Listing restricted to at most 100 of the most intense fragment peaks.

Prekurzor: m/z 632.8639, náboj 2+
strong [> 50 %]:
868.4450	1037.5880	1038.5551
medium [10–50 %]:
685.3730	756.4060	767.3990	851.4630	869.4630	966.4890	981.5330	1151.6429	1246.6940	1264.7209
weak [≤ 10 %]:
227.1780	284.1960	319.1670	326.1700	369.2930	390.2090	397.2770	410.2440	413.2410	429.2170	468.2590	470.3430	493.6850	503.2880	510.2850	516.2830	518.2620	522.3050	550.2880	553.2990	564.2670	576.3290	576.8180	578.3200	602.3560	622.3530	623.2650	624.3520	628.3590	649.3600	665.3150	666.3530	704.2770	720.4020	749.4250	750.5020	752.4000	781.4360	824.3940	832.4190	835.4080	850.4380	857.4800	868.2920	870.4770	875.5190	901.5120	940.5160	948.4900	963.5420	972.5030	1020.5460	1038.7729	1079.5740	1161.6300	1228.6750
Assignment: LLGITTYLADGK
Est. probability: 99%
Modifications: none
Molecular formula: C58H97N13O18
Share of listed intensity explained: 52%
Bond coverage: 9 of 11
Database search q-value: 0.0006
Observed mass: 1263.713 Da
Order not fixed by the main ion series: D10-K12
Fragment annotation:
227.1780 b2
284.1960 b3
319.1670 y3
390.2090 y4
397.2770 b4
503.2880 y5
576.3290 y11(2+)
624.3520 precursor-NH3(2+)
666.3530 y6
767.3990 y7
850.4380 y8-H2O
868.4450 y8
875.5190 b8
981.5330 y9
1020.5460 y10-H2O
1038.5551 y10
1151.6429 y11
1264.7209 precursor
Probable second peptide in the scan: LDPALAYLAYR, 2+, precursor 633.35. Ions: y4 522.3050, y5 685.3730, y6 756.4060, b8 857.4800, y9 1037.5880

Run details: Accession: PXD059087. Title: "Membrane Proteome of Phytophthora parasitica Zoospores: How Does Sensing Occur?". Material from Phytophthora nicotianae was analysed. Recorded for this sample: material: zoospore cell body membrane fraction; time: zoospore stage; medium: V8 liquid medium, then 2% water agar for 7 days, zoospores released in water; extract: membrane-enriched (Mem-PER), SDS-PAGE gel band in-gel tryptic digest. Digestion was done with trypsin. The measurements were made on timsTOF Pro.